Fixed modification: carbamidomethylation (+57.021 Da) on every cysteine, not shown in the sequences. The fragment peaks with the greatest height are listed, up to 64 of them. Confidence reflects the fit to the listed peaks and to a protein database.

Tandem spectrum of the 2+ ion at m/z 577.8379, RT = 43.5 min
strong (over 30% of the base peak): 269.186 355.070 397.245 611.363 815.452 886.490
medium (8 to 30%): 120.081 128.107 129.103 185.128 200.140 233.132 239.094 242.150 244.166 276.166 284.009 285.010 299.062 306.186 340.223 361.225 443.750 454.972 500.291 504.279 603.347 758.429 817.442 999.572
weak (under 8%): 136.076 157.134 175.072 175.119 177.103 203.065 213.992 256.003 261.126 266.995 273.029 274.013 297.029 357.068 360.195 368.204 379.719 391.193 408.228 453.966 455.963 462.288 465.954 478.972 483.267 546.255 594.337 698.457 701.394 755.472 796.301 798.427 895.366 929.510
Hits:
* (+42.01)-ILAGFPNRPK (prob. 99%)
Elemental formula: C54H87N15O13 | Theoretical neutral mass: 1153.6608 Da | Bonds covered: 6 of 9 | Protein match: Ceramide kinase-like protein (CERKL, Q49MI3) | Protein positions: 158-167 | Taxon: Homo sapiens | Precursor neutral mass: 1153.661 Da | Order taken from the database: P6-R8, P9-K10
Assignments:
120.081  F immonium
128.107  a(1)
129.103  y(1)-H2O
157.134  internal LA-CO
185.128  internal LA
242.150  internal LAG
244.166  y(2)
269.186  b(2)
306.186  y(5)++
340.223  b(3)
368.204  internal PNR
379.719  y(6)++
397.245  b(4)
408.228  y(7)++
443.750  y(8)++
500.291  y(9)++
594.337  y(5)-NH3
611.363  y(5)
758.429  y(6)
798.427  y(7)-NH3
815.452  y(7)
886.490  y(8)
999.572  y(9)

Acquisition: Source species: Homo sapiens. Peptides were produced with trypsin as the protease. Ions fragmented via HCD.